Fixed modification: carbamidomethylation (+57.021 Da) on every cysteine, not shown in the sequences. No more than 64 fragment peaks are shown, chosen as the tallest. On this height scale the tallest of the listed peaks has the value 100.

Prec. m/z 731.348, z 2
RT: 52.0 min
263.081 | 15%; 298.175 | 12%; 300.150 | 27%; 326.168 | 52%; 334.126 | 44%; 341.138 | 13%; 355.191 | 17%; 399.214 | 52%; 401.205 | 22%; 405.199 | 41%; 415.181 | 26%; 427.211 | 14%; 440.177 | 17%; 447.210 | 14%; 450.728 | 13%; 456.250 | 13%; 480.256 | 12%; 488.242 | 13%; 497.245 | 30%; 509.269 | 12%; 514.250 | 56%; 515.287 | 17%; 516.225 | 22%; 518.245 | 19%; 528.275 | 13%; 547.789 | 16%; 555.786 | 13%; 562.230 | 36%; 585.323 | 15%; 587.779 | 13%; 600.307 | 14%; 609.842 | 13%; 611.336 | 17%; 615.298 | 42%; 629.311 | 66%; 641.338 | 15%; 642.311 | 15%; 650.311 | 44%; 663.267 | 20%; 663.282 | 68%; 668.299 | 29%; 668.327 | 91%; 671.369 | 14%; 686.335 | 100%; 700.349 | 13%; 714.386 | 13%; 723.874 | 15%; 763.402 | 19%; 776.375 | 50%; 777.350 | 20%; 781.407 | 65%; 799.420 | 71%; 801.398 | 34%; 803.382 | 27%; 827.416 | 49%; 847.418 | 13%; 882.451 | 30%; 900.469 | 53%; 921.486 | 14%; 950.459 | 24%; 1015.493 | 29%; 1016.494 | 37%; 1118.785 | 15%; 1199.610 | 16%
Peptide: TSPIDTALTDLADE
Estimated confidence: confident
Modifications: none | Calculated mass: 1460.6882 Da | From protein: Cysteine desulfurase subunit SufE (sufE, A0A0H3C7C1) | Protein positions: 2-15 | Specificity: one end was not made by the enzyme | Order not shown by the fragments: T1-D5, D13-E14
Annotation:
298.175 → SPI internal
334.126 → y3
401.205 → IDTA internal
415.181 → DLAD internal
447.210 → y4
514.250 → b5
562.230 → y5
611.336 → PIDTAL internal
615.298 → b6
663.282 → y6
668.327 → b7-18
686.335 → b7
776.375 → y7
781.407 → b8-18
799.420 → b8
882.451 → b9-18
900.469 → b9
1015.493 → b10
1016.494 → b10 isotope
1199.610 → b12

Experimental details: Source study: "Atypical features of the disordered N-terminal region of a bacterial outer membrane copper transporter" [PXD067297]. Sample species: Caulobacter vibrioides NA1000. Recorded for this sample: strain: NA1000; medium: PYE. The protease here was trypsin. The peptides were measured on timsTOF Pro.